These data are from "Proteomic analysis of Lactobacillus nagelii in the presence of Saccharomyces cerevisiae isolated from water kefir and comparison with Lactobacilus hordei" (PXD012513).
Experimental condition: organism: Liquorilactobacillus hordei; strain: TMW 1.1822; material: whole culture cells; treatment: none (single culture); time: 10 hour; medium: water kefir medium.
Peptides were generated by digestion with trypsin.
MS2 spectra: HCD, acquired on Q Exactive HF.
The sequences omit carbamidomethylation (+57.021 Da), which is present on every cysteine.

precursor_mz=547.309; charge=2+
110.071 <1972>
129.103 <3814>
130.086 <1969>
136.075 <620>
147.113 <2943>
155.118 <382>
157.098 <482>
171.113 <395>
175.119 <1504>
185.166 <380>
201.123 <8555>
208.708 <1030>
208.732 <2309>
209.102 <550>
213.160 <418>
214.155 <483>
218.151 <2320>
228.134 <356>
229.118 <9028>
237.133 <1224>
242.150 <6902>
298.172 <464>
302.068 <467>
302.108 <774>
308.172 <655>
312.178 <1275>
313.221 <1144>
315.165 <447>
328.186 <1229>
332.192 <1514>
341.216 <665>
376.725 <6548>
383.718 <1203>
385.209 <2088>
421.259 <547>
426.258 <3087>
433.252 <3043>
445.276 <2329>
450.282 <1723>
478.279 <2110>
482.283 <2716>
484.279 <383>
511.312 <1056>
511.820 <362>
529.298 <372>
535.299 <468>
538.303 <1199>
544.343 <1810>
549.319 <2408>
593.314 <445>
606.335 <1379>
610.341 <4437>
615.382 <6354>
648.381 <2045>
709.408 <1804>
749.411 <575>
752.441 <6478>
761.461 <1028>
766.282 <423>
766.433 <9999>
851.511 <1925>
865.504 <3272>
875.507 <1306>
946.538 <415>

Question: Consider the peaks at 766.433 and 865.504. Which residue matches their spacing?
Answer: Gap 99.071: valine (V), residue mass 99.068.

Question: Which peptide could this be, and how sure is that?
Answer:
  DLVGVQGIHR, 99%

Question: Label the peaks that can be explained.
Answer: y7 = 766.433, b2 = 229.118, a2 = 201.123, y5 = 610.341, internal VG-CO = 129.103, y8 = 865.504, y8^2 = 433.252, y4 = 482.283, b4 = 385.209, imm. H = 110.071, y6 = 709.408, y1 = 175.119, y2 = 312.178, b3 = 328.186, y7^2 = 383.718, parent-H2O^2 = 538.303, internal GIH = 308.172, y7-NH3 = 749.411, internal VG = 157.098, y5-NH3 = 593.314, internal LV = 213.160, internal GI = 171.113, b5 = 484.279, internal LV-CO = 185.166, internal VQ = 228.134
Likely also present: AGIVHAVLNAK (2+, m/z 546.83): y1 = 147.113, y2 = 218.151, b3 = 242.150, y3 = 332.192, b4 = 341.216, y4 = 445.276, b5 = 478.279, y5 = 544.343, y6 = 615.382, b7 = 648.381, y7 = 752.441, b8 = 761.461, y8 = 851.511, b9 = 875.507